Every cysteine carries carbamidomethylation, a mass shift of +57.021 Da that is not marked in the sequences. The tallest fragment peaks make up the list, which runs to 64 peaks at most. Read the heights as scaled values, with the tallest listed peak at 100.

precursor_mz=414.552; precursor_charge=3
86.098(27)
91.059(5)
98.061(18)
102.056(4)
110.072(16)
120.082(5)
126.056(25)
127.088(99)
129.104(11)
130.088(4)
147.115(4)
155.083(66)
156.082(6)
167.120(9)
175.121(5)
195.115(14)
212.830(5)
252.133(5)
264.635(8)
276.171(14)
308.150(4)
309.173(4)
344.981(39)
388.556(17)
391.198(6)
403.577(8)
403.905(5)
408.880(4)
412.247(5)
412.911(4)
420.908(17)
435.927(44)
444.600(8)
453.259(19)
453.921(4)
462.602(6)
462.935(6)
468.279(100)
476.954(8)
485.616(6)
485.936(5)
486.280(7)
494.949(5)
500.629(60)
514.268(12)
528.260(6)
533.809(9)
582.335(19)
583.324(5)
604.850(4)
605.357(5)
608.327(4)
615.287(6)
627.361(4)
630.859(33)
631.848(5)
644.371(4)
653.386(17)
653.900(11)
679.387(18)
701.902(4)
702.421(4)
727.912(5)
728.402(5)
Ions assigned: imm(L/I) at 86.098; imm(E) at 102.056; imm(H) at 110.072; y1+ at 175.121; y4++ at 264.635; y2+ at 276.171; y5++ at 308.150; y3+ at 391.198; p-NH3+++ at 408.880; b4+ at 514.268; y4+ at 528.260; y5+ at 615.287
Plausible peptides:
1. DREIISHDTR (confidence 85%)
Modifications: none
Calculated mass: 1240.6160 Da
Share of listed intensity explained: 12%
Protein: NADH-cytochrome b5 reductase 3 (CYB5R3, P00387)
Measured neutral mass: 1240.634 Da

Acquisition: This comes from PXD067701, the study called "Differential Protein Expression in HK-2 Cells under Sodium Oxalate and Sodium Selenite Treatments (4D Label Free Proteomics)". Origin (species): Homo sapiens. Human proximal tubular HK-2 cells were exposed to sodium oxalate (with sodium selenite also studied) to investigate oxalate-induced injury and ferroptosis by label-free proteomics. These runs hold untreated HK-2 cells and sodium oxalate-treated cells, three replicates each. Experimental condition: strain: HK-2; material: cells; treatment: sodium oxalate. Cleaved with trypsin. Spectra were recorded on Q Exactive using HCD fragmentation.